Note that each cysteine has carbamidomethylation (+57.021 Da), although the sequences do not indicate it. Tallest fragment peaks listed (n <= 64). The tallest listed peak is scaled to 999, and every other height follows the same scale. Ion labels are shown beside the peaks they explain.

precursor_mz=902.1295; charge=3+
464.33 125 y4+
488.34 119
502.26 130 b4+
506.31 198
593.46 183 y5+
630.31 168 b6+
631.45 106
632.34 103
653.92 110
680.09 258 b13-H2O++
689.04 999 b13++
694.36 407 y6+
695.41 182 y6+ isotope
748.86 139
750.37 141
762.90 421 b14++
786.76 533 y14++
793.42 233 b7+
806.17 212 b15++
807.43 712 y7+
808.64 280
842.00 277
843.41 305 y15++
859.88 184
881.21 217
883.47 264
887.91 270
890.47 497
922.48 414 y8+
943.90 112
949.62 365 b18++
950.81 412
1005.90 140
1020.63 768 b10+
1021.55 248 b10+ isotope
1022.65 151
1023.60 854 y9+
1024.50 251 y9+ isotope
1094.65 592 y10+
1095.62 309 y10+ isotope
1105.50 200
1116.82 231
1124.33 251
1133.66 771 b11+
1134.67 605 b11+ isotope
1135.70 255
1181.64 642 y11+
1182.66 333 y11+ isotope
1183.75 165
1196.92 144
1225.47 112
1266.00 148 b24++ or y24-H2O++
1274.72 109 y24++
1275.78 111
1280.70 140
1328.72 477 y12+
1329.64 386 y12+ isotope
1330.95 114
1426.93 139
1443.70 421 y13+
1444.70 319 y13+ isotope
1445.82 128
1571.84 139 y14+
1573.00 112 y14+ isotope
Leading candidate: RTPFGAYGGLLKDFSATDLTEFAAR, probability 0.99
Molecular formula: C123H186N32O37
Intensity explained: 70%
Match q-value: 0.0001
Measured neutral mass: 2703.367 Da
Residues the ladder does not order: T2-F4, G5-A6, G8-L10, F22-R25

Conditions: The runs appear to be MaxQuant result tables from an Orbitrap Elite acquisition labelled 'Sol', possibly a soluble fraction, numbered 2 to 6. Protease for the digest: trypsin. Fragment masses are of low resolution, good to about 0.5 m/z.